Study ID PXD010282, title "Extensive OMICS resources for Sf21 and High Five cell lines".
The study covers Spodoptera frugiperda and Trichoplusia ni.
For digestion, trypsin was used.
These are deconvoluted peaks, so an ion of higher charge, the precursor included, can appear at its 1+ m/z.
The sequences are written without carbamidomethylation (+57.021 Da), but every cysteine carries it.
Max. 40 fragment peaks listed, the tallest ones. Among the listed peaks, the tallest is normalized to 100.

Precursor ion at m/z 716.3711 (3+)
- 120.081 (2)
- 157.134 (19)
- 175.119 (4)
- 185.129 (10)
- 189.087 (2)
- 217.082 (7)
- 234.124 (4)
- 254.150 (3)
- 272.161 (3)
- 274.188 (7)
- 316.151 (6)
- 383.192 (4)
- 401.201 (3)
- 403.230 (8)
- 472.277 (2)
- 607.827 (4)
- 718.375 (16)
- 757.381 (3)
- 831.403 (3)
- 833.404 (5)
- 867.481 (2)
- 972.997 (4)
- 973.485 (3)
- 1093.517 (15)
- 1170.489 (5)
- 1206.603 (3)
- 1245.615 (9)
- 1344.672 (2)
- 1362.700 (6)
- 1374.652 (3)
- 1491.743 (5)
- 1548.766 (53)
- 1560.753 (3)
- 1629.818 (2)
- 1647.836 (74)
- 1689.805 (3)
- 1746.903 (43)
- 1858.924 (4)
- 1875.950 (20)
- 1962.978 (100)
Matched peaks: 175.119 = y(1); 274.188 = y(2); 403.230 = y(3); 718.375 = y(6); 833.404 = y(7); 1093.517 = y(9); 1206.603 = y(10); 1362.700 = y(11); 1491.743 = y(12); 1548.766 = y(13); 1647.836 = y(14); 1746.903 = y(15); 1875.950 = y(16); 1962.978 = y(17); 185.129 = b(2); 272.161 = b(3); 401.201 = b(4); 1858.924 = y(16)-17; 973.485 = y(17)-17(2+); 254.150 = b(3)-18; 383.192 = b(4)-18; 157.134 = a(2); 189.087 = int SE-28; 217.082 = int SE; 316.151 = int SEV
Top candidate: ALSEVVGERLPYDSLDEVR - 0.99
Modifications: none | Molecular formula: C93H151N25O33 | Share of listed intensity explained: 90% | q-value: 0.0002 | Source protein: NADH-ubiquinone oxidoreductase 75 kDa subunit, mitochondrial (LOC113507638, A0A7E5WZL6) | Residues whose order the peaks leave open: A1-L2, P11-Y12, S14-D16